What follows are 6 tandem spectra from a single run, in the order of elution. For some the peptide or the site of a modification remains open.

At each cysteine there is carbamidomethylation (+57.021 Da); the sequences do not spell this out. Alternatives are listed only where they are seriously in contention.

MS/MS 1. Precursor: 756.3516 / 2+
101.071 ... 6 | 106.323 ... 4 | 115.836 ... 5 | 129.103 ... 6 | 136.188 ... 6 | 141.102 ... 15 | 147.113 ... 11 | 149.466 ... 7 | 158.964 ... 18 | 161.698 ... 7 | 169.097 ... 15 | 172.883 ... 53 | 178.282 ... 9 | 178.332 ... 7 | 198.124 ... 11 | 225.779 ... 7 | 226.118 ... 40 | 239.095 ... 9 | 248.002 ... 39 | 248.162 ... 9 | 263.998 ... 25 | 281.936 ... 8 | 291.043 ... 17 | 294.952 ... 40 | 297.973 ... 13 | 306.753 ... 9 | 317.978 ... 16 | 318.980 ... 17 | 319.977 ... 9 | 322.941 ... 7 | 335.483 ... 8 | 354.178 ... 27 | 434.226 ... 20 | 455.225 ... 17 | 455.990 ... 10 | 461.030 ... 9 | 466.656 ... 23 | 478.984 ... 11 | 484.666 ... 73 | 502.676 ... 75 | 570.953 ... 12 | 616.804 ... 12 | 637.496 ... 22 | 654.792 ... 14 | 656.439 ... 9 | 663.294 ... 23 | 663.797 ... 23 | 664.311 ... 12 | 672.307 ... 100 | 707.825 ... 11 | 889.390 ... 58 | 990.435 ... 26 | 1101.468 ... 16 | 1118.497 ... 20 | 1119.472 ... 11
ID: PAPQQTPEGGDGETK - 99%
What each peak is:
147.113  y(1)
248.162  y(2)
434.226  y(4)
663.294  y(7)
889.390  y(9)
990.435  y(10)
1118.497  y(11)
672.307  y(13)²⁺
707.825  y(14)²⁺
169.097  b(2)
129.103  y(1)-H2O
1101.468  y(11)-NH3
663.797  y(13)-NH3²⁺
141.102  a(2)
354.178  int. PQQ
455.225  int. PQQT
101.071  imm. Q

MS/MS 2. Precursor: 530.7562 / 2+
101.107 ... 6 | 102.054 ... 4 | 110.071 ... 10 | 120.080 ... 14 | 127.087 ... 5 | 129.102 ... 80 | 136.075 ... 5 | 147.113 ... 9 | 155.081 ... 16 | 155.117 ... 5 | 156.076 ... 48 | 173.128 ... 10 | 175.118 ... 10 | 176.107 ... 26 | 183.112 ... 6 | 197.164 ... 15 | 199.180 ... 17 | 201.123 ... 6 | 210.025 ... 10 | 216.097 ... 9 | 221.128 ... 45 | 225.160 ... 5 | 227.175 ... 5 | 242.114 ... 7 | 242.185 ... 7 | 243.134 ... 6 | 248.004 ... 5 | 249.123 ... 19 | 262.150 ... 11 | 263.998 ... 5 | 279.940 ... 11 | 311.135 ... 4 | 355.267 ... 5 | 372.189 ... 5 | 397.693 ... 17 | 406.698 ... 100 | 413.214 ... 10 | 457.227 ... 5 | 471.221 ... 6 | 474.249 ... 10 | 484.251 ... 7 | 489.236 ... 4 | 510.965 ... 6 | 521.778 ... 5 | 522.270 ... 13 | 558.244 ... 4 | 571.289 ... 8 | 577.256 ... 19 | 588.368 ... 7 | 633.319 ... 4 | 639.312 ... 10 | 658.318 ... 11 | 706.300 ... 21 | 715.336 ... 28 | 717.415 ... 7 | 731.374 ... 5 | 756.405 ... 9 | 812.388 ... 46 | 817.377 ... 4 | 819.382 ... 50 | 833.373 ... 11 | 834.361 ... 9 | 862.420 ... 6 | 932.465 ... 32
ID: FTPGSSAASVH - 99%
What each peak is:
156.076  y(1)
413.214  y(4)
484.251  y(5)
571.289  y(6)
658.318  y(7)
715.336  y(8)
812.388  y(9)
406.698  y(9)²⁺
457.227  y(10)²⁺
249.123  b(2)
577.256  b(6)
397.693  y(9)-H2O²⁺
221.128  a(2)
127.087  int. PG-CO
155.081  int. PG
242.114  int. PGS
471.221  int. PGSSAA
110.071  imm. H
120.080  imm. F

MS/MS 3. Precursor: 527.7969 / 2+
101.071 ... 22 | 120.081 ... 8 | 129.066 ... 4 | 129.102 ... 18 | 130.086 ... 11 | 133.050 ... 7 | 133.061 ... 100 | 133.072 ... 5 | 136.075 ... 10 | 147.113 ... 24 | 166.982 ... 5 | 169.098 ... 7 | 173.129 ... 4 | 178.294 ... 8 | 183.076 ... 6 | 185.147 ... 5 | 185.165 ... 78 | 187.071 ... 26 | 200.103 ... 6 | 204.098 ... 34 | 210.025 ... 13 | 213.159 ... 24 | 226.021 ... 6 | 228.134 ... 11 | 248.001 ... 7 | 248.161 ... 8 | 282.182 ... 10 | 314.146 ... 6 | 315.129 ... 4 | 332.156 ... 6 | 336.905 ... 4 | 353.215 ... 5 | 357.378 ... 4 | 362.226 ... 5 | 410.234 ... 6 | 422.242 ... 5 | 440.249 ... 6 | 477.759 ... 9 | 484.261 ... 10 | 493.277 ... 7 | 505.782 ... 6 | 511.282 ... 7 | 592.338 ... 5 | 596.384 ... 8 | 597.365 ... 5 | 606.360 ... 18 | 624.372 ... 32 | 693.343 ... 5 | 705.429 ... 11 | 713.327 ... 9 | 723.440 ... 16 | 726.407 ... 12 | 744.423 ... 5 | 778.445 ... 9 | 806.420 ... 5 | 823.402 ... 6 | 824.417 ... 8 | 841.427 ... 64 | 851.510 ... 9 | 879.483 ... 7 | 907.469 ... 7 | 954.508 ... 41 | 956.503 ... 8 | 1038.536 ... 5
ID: APLAGTIVQAN - 99%
What each peak is:
133.061  y(1)
204.098  y(2)
332.156  y(3)
169.098  b(2)
282.182  b(3)
353.215  b(4)
410.234  b(5)
511.282  b(6)
624.372  b(7)
723.440  b(8)
851.510  b(9)
187.071  y(2)-NH3
314.146  y(3)-H2O
315.129  y(3)-NH3
493.277  b(6)-H2O
606.360  b(7)-H2O
705.429  b(8)-H2O
440.249  int. PLAGT
101.071  imm. Q

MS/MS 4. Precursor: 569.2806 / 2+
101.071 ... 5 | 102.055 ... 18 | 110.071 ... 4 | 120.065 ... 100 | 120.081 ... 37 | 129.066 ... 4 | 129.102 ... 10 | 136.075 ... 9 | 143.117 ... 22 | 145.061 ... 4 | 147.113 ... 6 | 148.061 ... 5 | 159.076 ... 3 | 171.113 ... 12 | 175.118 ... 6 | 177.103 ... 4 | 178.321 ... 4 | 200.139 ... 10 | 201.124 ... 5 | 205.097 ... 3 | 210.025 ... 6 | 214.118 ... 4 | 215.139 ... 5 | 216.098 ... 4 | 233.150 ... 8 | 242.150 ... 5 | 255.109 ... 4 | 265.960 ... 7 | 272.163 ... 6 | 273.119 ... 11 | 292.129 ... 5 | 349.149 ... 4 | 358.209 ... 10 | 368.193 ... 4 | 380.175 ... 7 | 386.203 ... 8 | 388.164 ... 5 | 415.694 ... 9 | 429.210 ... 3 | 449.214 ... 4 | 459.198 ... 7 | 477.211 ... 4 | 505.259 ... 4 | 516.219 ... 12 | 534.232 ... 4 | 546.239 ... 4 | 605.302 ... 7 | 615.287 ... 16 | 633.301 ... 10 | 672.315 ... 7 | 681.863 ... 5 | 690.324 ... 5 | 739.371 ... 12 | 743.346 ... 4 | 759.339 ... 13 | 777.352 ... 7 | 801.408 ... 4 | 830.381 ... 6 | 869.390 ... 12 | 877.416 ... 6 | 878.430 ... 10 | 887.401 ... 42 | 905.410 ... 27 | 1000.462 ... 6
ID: SGFGGAGVGSAGIT - 99%
What each peak is:
120.065  y(1)
233.150  y(2)
505.259  y(6)
145.061  b(2)
292.129  b(3)
349.149  b(4)
477.211  b(6)
534.232  b(7)
633.301  b(8)
690.324  b(9)
777.352  b(10)
905.410  b(12)
102.055  y(1)-H2O
215.139  y(2)-H2O
272.163  y(3)-H2O
388.164  b(5)-H2O
459.198  b(6)-H2O
516.219  b(7)-H2O
615.287  b(8)-H2O
672.315  b(9)-H2O
759.339  b(10)-H2O
830.381  b(11)-H2O
887.401  b(12)-H2O
449.214  a(6)
605.302  a(8)
877.416  a(12)
101.071  int. GA-CO
129.066  int. GA
143.117  int. GI-CO
159.076  int. SA
171.113  int. GI
177.103  int. GF-CO
205.097  int. GF
214.118  int. GVG
216.098  int. GSA
242.150  int. AGI
273.119  int. GSAG
120.081  imm. F

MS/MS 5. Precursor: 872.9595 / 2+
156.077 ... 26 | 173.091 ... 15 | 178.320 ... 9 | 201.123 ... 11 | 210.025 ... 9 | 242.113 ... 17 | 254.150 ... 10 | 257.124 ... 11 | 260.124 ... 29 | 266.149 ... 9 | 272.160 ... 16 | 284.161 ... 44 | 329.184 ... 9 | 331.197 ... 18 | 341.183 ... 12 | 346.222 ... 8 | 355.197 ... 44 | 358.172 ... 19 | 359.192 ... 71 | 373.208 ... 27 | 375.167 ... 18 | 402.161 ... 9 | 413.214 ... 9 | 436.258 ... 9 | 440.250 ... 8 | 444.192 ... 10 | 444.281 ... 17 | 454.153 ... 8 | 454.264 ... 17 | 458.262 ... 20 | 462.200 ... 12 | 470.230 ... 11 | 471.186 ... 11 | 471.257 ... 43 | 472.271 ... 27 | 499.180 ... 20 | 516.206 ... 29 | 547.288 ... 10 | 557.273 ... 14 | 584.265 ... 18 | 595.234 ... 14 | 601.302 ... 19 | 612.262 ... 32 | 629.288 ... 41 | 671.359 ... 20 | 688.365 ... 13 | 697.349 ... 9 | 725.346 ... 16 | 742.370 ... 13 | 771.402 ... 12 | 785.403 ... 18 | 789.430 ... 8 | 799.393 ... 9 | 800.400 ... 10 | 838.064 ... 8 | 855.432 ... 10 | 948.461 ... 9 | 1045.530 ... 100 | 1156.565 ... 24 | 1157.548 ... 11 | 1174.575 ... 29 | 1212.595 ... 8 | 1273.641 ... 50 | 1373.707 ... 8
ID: ISTAVVEPYNSILTTH - 98%
What each peak is:
156.077  y(1)
257.124  y(2)
358.172  y(3)
471.257  y(4)
1045.530  y(9)
1174.575  y(10)
1273.641  y(11)
201.123  b(2)
373.208  b(4)
472.271  b(5)
1156.565  y(10)-H2O
1157.548  y(10)-NH3
284.161  b(3)-H2O
355.197  b(4)-H2O
454.264  b(5)-H2O
444.281  a(5)
173.091  int. TA
242.113  int. STA-H2O
254.150  int. TAV-H2O
260.124  int. STA
272.160  int. TAV
359.192  int. STAV
375.167  int. PYN
462.200  int. PYNS
688.365  int. PYNSIL

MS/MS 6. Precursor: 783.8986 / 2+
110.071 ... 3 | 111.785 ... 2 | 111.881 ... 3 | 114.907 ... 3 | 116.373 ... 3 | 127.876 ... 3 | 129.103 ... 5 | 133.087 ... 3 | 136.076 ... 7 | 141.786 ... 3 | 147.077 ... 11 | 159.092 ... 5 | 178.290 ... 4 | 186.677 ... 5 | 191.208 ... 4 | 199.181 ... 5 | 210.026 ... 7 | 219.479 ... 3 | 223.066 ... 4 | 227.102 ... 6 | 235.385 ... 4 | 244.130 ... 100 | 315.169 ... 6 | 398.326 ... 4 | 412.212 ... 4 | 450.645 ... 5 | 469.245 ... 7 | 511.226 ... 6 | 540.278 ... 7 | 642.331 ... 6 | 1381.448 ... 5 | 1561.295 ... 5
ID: EAAWALSNIAAGPAPQ - 45% / EAAWAISNIAAGPAPQ - 45%
I/L variants: identical fragment masses.
What each peak is (first sequence):
147.077  y(1)
244.130  y(2)
315.169  y(3)
412.212  y(4)
469.245  y(5)
540.278  y(6)
642.331  b(6)
227.102  y(2)-NH3
511.226  b(5)-H2O
159.092  imm. W

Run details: This sample is of Xenopus laevis origin. The sample: material: egg extract replicating chromatin; fraction: band 08. The proteins underwent trypsin digestion. Acquisition was done on Orbitrap Fusion Lumos.